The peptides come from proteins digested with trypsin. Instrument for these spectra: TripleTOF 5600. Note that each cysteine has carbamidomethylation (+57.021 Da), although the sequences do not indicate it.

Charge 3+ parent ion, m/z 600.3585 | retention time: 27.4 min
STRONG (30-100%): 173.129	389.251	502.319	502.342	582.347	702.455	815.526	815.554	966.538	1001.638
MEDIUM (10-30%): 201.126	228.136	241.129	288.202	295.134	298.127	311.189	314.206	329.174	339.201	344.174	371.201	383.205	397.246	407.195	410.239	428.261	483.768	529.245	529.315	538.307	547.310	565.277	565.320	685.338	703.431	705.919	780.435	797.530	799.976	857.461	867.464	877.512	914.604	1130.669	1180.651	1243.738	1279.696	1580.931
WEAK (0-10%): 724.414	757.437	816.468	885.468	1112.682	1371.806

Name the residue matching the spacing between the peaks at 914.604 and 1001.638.
Taking the difference yields 87.034, in agreement with serine (S), residue mass 87.032.

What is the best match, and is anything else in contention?
* SIGAVGALESVLTVLTLR - 99%

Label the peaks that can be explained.
288.202 (y2); 389.251 (y3); 502.342 (y4); 702.455 (y6); 815.526 (y7); 914.604 (y8); 1001.638 (y9); 1130.669 (y10); 1243.738 (y11); 1371.806 (y13); 799.976 (y16++); 201.126 (b2); 329.174 (b4); 428.261 (b5); 885.468 (b10); 797.530 (y7-H2O); 1112.682 (y10-H2O); 1580.931 (y16-H2O); 410.239 (b5-H2O); 538.307 (b7-H2O); 780.435 (b9-H2O); 867.464 (b10-H2O); 966.538 (b11-H2O); 1180.651 (b13-H2O); 1279.696 (b14-H2O); 173.129 (a2); 857.461 (a10); 228.136 (internal GAV); 314.206 (internal VLT)

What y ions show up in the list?
y2, y3, y4, y6, y7, y8, y9, y10, y11, y13 and y16.